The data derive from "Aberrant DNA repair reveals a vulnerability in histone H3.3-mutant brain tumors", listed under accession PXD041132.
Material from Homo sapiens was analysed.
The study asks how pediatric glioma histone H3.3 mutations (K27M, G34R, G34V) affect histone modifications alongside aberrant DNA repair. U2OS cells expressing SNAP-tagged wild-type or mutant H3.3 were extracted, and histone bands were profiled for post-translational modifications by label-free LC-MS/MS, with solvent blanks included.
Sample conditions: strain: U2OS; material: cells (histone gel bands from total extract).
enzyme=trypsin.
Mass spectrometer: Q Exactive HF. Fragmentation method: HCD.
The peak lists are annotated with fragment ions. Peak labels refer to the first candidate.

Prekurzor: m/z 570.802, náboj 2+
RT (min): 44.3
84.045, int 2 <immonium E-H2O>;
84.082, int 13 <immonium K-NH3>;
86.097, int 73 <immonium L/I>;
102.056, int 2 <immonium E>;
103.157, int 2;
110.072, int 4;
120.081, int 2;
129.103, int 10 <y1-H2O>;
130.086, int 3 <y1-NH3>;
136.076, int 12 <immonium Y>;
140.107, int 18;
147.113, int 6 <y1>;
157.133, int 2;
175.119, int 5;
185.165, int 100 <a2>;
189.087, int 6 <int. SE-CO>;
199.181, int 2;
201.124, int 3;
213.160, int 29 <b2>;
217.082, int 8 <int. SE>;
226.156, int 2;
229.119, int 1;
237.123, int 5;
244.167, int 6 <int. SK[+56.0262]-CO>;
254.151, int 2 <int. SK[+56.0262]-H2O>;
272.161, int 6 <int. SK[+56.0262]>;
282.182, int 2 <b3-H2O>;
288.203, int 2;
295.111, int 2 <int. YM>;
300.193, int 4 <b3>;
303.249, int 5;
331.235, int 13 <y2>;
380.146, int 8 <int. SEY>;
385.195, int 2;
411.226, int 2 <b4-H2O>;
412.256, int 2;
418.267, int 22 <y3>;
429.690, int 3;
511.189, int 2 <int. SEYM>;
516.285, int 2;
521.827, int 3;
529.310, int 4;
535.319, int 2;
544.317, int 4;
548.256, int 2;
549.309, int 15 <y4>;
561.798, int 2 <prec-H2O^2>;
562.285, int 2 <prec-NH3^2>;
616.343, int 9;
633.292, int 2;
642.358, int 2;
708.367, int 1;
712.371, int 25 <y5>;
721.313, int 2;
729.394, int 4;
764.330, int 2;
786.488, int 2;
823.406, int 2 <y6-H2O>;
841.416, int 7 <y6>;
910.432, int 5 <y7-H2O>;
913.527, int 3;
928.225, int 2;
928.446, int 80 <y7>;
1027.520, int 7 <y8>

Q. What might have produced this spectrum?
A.
* LVSEYMSK[+56.0262]K (prob. 90%)